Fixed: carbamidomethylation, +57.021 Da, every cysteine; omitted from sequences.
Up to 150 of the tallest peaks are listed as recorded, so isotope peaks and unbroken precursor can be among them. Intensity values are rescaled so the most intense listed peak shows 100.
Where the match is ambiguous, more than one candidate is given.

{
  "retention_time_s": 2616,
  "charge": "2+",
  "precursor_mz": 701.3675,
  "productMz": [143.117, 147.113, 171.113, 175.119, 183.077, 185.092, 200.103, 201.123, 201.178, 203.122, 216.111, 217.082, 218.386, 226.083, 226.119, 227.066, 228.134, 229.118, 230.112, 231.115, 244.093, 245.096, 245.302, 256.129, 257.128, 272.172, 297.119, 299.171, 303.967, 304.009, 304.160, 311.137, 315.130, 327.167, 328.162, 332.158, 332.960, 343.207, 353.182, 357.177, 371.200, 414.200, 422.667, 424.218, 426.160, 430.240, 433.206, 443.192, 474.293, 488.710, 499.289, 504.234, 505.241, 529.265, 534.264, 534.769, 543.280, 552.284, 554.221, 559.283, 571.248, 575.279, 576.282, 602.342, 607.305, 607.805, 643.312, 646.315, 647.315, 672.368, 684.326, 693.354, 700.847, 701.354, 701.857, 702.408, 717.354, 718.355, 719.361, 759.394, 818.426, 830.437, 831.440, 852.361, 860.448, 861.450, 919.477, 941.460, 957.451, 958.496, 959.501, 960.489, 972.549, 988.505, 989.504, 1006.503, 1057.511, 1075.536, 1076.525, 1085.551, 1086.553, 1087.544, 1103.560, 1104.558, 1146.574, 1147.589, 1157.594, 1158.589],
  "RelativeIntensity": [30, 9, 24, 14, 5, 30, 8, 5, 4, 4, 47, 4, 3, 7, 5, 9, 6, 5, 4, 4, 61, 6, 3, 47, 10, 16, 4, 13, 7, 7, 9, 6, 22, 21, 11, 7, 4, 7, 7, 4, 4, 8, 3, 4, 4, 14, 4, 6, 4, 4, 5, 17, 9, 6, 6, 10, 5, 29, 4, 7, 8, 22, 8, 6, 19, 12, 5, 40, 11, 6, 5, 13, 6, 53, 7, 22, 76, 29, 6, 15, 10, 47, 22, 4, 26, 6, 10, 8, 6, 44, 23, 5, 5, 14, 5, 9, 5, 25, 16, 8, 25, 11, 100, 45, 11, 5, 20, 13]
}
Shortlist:
  GLQPSTTDQDLVK, confident, 99%
Formula: C59H100N16O23; Calculated mass: 1400.7147 Da; Share of listed intensity explained: 23%; Bonds covered: 7 of 12; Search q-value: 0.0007; Protein match: RNA-binding motif, single-stranded-interacting protein 2 (RBMS2, Q3ZC34); Observed mass: 1400.720 Da
Peak identities: y1 (147.11) | y4 (474.29) | y7 (818.43) | y8 (919.48) | y9 (1006.50) | y10 (1103.56) | y10²⁺ (552.28) | b2 (171.11) | b3 (299.17) | y9-H2O (988.51) | y10-H2O (1085.55) | y10-H2O²⁺ (543.28) | y11-H2O²⁺ (607.31) | a2 (143.12) | internal QDL (357.18) | internal QPST (414.20) | y11-H2O²⁺+i (607.81) | y9-H2O+i (989.50) | y10+i (1104.56)
Probably co-isolated: DQAQQLAAAAEER, charge 2, m/z 700.84; its peaks: y1 (175.12) | b2 (244.09) | y2 (304.16) | b3 (315.13) | y3 (433.21) | b4 (443.19) | b5 (571.25) | y5 (575.28) | y6 (646.32) | y7 (717.35) | y8 (830.44) | y9 (958.50) | y10 (1086.55) | y11 (1157.59)

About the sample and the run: Sample from Bos taurus. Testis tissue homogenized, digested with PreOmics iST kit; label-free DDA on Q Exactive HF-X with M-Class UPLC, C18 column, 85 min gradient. Sample conditions: material: testes parenchyma. Proteolysis was carried out with trypsin. Ions fragmented via HCD.